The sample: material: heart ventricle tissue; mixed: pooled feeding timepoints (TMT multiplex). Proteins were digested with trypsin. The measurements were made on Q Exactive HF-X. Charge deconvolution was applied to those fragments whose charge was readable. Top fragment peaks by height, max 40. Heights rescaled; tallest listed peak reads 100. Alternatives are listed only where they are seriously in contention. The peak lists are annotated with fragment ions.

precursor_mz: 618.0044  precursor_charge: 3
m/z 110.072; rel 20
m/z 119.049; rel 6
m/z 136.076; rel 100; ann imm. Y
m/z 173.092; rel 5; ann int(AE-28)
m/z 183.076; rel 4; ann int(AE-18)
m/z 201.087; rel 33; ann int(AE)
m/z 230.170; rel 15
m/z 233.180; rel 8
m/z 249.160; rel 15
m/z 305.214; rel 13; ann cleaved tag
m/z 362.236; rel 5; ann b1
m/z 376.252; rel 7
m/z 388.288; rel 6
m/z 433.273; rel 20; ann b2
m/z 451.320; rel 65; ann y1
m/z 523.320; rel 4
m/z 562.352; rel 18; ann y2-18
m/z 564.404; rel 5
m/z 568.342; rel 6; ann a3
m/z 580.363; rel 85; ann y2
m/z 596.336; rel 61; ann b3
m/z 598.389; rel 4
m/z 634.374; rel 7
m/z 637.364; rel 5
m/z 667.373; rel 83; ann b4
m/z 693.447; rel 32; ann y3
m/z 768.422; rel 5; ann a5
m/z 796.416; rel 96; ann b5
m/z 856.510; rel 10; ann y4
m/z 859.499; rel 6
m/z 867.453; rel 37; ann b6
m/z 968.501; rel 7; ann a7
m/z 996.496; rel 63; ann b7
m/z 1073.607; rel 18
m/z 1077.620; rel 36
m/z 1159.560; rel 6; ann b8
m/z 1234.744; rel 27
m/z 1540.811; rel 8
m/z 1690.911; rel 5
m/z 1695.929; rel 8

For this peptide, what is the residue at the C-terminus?
Lysine, K.

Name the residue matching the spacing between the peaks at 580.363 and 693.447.
Between the peaks lies a gap of 113.084, matching leucine or isoleucine (L/I), for which the residue mass is 113.084.

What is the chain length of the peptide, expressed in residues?
The peptide is 11 residues long.

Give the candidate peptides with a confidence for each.
[TMTpro]-GAYAEAEYIEK[TMTpro]
Reliability: 0.99

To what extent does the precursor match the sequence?
The calculated value is m/z 618.0043, and the resulting error is +0.1 ppm.

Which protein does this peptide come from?
Propionyl-CoA carboxylase beta chain, mitochondrial (PCCB, A0A9F2QA25), residues 477 to 487.

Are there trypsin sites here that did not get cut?
It has none.